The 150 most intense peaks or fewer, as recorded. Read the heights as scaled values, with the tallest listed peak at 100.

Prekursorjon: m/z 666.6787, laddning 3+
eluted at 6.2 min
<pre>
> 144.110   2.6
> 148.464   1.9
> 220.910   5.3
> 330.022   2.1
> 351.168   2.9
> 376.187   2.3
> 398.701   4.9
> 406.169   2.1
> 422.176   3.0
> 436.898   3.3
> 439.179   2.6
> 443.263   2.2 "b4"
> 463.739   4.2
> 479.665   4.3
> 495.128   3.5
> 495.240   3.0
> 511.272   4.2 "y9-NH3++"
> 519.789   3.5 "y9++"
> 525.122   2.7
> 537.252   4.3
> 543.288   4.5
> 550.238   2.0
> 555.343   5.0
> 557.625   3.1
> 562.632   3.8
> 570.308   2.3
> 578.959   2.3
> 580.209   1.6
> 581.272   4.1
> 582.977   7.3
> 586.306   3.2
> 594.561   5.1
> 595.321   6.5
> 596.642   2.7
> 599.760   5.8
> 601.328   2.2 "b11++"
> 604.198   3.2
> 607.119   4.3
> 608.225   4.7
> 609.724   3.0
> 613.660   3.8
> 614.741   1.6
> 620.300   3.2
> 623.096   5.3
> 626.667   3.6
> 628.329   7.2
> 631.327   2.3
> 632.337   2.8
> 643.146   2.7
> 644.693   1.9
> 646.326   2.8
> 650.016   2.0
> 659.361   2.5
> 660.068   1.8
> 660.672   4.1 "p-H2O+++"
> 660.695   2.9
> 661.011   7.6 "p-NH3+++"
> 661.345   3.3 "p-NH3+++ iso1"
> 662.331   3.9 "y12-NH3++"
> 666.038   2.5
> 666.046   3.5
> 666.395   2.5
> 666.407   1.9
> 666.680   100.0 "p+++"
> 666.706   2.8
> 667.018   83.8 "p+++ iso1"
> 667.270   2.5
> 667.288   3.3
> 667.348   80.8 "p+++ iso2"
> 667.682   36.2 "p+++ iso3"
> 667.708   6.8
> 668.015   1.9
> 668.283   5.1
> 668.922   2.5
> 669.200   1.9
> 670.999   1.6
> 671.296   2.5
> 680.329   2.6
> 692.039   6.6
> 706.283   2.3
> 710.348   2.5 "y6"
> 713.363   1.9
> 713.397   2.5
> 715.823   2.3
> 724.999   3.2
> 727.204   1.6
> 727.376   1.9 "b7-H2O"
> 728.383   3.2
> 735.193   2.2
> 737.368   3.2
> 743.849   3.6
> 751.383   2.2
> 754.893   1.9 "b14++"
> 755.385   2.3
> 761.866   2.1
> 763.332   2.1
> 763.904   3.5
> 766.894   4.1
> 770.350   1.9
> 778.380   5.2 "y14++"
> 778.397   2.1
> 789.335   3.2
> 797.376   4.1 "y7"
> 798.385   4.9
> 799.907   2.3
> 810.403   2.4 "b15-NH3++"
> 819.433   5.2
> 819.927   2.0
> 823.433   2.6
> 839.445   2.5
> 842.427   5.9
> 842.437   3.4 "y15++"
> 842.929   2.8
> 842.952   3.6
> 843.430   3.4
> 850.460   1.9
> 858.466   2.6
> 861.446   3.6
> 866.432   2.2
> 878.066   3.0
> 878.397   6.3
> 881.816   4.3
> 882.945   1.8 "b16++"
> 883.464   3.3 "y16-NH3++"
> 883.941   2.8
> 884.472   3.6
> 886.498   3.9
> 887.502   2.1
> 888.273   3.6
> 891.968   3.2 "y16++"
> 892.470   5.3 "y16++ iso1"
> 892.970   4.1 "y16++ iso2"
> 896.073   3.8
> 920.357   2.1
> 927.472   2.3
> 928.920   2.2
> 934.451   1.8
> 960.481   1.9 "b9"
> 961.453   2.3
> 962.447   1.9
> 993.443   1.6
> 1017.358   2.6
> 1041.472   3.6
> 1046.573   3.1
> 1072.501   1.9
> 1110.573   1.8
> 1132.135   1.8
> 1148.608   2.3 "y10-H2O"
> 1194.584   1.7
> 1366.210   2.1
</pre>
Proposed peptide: SQVKSQSSQLKSYGQQKS - 0.90
Modified residues: none; Formula: C83H140N26O31; Calculated monoisotopic mass: 1997.0178 Da; Precursor error: -1.8 ppm; Intensity explained: 49%; Bonds covered: 8 of 17; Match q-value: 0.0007; Protein: Svs2 protein (Semg1, Q3B802); Species: Mus musculus

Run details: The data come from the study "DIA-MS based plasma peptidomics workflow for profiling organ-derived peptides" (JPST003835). Sample from Mus musculus. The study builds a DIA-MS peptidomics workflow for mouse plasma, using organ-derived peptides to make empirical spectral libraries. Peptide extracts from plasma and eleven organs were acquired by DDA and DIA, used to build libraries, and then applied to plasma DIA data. Recorded for this sample: material: muscle; extract: endogenous peptide extract. Digestion protocol: none (no protease). Spectra from timsTOF HT.